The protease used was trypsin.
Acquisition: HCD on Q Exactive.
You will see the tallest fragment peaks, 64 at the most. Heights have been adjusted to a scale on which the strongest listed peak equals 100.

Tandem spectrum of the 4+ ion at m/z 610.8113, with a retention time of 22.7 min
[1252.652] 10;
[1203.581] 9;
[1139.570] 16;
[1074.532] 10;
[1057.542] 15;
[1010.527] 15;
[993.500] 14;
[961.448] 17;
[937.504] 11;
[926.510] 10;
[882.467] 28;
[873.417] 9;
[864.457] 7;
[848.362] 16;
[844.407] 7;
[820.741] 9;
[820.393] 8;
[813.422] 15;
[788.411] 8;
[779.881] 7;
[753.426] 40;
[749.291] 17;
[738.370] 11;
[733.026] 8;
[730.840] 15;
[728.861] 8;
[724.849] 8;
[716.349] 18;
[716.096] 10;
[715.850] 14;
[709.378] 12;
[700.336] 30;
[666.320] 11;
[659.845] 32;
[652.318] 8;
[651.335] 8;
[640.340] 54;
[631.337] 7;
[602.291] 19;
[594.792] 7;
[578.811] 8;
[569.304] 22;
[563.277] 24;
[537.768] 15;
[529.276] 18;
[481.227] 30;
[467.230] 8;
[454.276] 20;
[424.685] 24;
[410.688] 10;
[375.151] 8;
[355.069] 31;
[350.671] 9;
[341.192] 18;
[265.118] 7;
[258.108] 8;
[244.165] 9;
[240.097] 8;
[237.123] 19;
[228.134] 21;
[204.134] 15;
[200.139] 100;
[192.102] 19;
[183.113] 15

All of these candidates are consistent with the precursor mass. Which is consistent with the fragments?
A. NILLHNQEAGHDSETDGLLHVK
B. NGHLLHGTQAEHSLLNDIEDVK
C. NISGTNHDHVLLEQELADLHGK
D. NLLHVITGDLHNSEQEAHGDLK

The answer is NISGTNHDHVLLEQELADLHGK, option C. Count the b and y ions that match: 3 for A, 0 for B, 18 for C and 4 for D.

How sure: 99%
Interpreted peaks:
y2 204.134
y3 341.192
y4 454.276
y5 569.304
y6 640.340
y7 753.426
y8 882.467
y9 1010.527
y10 1139.570
y11 1252.652
y20 3+ 738.370
b2 228.134
b11 2+ 594.792
b12 2+ 651.335
b13 2+ 715.850
b14 2+ 779.881
b15 2+ 844.407
b15 3+ 563.277
y8-H2O 864.457
y9-NH3 993.500
a2 200.139
internal EQ-H2O 240.097
internal EQ 258.108
b13 2+ isotope 716.349